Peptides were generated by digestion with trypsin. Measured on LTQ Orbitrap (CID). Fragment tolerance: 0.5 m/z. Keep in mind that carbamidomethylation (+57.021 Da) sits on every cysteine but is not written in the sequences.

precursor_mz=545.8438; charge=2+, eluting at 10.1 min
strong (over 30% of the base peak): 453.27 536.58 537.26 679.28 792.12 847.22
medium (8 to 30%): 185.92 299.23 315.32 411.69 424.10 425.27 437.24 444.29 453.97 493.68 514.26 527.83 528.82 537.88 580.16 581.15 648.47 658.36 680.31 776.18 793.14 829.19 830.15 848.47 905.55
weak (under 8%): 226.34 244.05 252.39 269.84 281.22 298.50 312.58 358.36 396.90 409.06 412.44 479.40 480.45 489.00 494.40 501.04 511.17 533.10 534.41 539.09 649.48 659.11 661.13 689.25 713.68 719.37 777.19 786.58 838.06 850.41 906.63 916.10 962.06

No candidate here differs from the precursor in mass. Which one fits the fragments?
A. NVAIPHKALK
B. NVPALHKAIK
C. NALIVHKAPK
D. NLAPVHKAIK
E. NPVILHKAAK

The peptide is NALIVHKAPK (C). Matched b and y ions by option: 2 for A, 2 for B, 17 for C, 5 for D and 4 for E.

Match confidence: 99%
Peak identities: b2 at 185.92, y2 at 244.05, b3 at 299.23, b8^2 at 424.10, y8^2 at 453.27, b5 at 511.17, precursor-H2O^2 at 536.58, y5 at 580.16, b6 at 648.47, b6+i at 649.48, y6 at 679.28, y6+i at 680.31, b7 at 776.18, b7+i at 777.19, y7 at 792.12, y7+i at 793.14, b8 at 847.22, y8 at 905.55, y8+i at 906.63